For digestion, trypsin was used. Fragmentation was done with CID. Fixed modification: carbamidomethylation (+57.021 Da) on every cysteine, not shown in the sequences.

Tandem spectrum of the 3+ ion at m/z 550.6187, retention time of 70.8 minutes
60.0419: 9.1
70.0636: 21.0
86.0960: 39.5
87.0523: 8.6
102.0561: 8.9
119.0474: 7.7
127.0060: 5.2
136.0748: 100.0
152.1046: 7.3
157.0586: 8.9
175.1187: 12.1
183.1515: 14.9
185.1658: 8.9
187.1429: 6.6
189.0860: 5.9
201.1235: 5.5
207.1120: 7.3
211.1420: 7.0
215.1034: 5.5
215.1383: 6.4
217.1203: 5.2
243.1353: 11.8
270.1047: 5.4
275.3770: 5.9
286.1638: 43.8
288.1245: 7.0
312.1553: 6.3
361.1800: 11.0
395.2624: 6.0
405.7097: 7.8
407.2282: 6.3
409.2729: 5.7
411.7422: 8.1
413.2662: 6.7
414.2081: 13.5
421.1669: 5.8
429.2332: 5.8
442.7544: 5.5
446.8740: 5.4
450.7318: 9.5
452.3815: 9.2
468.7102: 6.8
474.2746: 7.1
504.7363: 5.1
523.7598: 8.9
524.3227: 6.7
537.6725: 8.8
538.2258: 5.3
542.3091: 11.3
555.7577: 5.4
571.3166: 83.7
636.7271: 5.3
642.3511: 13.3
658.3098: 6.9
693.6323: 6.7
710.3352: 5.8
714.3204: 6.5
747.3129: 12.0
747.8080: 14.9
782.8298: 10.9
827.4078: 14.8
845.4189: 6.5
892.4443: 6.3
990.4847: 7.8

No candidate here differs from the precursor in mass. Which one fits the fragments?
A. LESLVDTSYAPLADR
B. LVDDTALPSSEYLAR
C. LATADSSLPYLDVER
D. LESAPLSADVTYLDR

Select A (LESLVDTSYAPLADR). Series b and y, matched ions: 10 for A, 1 for B, 1 for C and 2 for D.

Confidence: 99%
Peaks accounted for:
Imm-P 70.0636
Imm-L/I 86.0960
Imm-Y 136.0748
y1 175.1187
TS internal 189.0860
SL internal 201.1235
PL internal 211.1420
VD internal 215.1034
a2 215.1383
b2 243.1353
y5^2 286.1638
b3-H2O 312.1553
y3 361.1800
ESLV internal 429.2332
y4 474.2746
b5 542.3091
y5 571.3166
y6 642.3511
b8-H2O 827.4078
b8 845.4189
y8 892.4443
b9-H2O 990.4847